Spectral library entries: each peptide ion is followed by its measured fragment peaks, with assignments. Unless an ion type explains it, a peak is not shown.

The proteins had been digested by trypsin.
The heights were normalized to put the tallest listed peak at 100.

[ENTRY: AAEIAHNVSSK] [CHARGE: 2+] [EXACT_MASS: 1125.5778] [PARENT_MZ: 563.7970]
#1 102.055 [20] = E immonium
#2 110.071 [18] = H immonium
#3 115.086 [41] = a2
#4 143.083 [60] = b2
#5 147.111 [23] = y1
#6 187.110 [6] = VS internal
#7 209.104 [5] = AH internal
#8 234.145 [14] = y2
#9 252.111 [6] = HN internal
#10 272.124 [48] = b3
#11 303.169 [2] = y3-H2O
#12 314.171 [5] = AEI internal
#13 321.177 [16] = y3
#14 323.146 [8] = AHN internal
#15 351.179 [5] = HNV internal
#16 357.213 [6] = a4
#17 385.209 [7] = b4
#18 422.216 [9] = AHNV internal
#19 436.229 [3] = IAHN internal
#20 438.210 [2] = HNVS internal
#21 456.250 [3] = b5
#22 534.290 [28] = y5
#23 593.305 [7] = b6
#24 653.333 [6] = y6-H2O
#25 671.346 [61] = y6
#26 679.352 [2] = a7
#27 707.348 [14] = b7
#28 724.372 [8] = y7-H2O
#29 742.384 [100] = y7
#30 778.423 [2] = a8
#31 806.418 [10] = b8
#32 855.470 [52] = y8
#33 865.448 [3] = a9
#34 875.439 [4] = b9-H2O
#35 893.447 [7] = b9
#36 962.468 [3] = b10-H2O
#37 966.502 [22] = y9-H2O
#38 980.484 [2] = b10
#39 984.512 [39] = y9
#40 1055.549 [22] = y10
#41 1126.583 [47] = parent
Probability correct: 99%